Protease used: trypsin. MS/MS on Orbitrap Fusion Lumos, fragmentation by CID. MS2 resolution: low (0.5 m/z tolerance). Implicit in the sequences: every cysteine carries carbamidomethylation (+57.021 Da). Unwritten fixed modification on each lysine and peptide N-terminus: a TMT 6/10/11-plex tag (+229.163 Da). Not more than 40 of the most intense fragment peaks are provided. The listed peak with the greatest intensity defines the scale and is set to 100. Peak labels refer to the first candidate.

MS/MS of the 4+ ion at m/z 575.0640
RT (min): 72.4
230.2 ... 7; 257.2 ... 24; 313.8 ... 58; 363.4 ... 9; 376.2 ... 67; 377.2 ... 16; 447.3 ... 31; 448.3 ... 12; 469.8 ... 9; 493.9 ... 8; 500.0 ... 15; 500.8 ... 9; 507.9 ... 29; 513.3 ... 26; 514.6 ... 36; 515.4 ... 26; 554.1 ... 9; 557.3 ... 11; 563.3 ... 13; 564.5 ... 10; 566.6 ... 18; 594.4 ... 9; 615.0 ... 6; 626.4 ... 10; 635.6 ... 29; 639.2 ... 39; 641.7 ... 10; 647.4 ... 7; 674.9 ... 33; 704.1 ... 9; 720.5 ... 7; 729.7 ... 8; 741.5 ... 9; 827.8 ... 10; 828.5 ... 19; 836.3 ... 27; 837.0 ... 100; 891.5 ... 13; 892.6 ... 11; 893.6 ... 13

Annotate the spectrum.
* 257.2 = y_2++
* 313.8 = y_3++
* 376.2 = y_1
* 377.2 = y_1 13C
* 469.8 = y_10+++
* 507.9 = y_11+++
* 513.3 = y_2
* 514.6 = b_7++
* 615.0 = b_9++
* 626.4 = y_3
* 635.6 = y_9++
* 704.1 = y_10++
* 720.5 = b_11-H2O++
* 729.7 = b_11++
* 741.5 = y_4
* 836.3 = b_13++
* 891.5 = b_6

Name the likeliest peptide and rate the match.
MESSINHISQTVDIHK 0.99

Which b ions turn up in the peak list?
b6, b7, b9, b11 and b13.

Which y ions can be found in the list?
y1, y2, y3, y4, y9, y10 and y11.